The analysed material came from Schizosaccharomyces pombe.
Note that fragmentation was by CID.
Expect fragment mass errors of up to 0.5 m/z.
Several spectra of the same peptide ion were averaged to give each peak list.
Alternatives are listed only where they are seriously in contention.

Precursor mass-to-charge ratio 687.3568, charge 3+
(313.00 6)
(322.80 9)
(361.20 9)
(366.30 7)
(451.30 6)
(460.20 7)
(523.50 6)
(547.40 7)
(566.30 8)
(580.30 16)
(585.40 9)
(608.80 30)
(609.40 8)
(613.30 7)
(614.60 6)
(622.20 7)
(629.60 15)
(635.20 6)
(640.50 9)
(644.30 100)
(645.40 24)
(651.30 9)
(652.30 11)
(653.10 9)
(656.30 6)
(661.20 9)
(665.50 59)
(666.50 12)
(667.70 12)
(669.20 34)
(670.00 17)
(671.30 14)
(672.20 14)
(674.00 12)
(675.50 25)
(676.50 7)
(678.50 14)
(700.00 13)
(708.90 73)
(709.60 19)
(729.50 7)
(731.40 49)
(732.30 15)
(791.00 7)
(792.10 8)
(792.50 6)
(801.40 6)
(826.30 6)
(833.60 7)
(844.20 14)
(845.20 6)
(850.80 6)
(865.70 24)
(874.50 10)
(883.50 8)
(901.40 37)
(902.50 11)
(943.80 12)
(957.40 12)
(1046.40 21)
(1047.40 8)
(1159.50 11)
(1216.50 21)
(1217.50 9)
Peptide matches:
* GVGVFGNTAQDIGLSPSVWR (99%)
PTMs: none | Monoisotopic mass: 2059.0487 Da | Share of listed intensity explained: 57% | Cleavages seen: 8 of 19 | Protein's organism: Schizosaccharomyces pombe | Residues the ladder does not order: G1-V4, F5-A9, Q10-D11, P16-V18, W19-R20
Fragment matches:
(313.00 6) b(4)
(322.80 9) y(5)++
(361.20 9) y(2)
(366.30 7) y(6)++
(451.30 6) y(8)++
(460.20 7) ?
(523.50 6) ?
(547.40 7) ?
(566.30 8) ?
(580.30 16) b(12)++
(585.40 9) ?
(608.80 30) b(13)++
(609.40 8) ?
(613.30 7) b(7)-H2O
(614.60 6) ?
(622.20 7) ?
(629.60 15) y(11)++
(635.20 6) ?
(640.50 9) ?
(644.30 100) y(5)
(645.40 24) y(5) iso1
(651.30 9) ?
(652.30 11) ?
(653.10 9) ?
(656.30 6) ?
(661.20 9) ?
(665.50 59) b(14)++
(666.50 12) ?
(667.70 12) ?
(669.20 34) ?
(670.00 17) ?
(671.30 14) ?
(672.20 14) ?
(674.00 12) ?
(675.50 25) ?
(676.50 7) ?
(678.50 14) ?
(700.00 13) b(15)-H2O++
(708.90 73) b(15)++
(709.60 19) ?
(729.50 7) ?
(731.40 49) y(6)
(732.30 15) ?
(791.00 7) ?
(792.10 8) ?
(792.50 6) ?
(801.40 6) ?
(826.30 6) y(7)-H2O
(833.60 7) ?
(844.20 14) ?
(845.20 6) ?
(850.80 6) ?
(865.70 24) ?
(874.50 10) y(16)++
(883.50 8) y(8)-H2O
(901.40 37) y(8)
(902.50 11) y(8) iso1
(943.80 12) ?
(957.40 12) ?
(1046.40 21) b(11)
(1047.40 8) b(11) iso1
(1159.50 11) b(12)
(1216.50 21) b(13)
(1217.50 9) b(13) iso1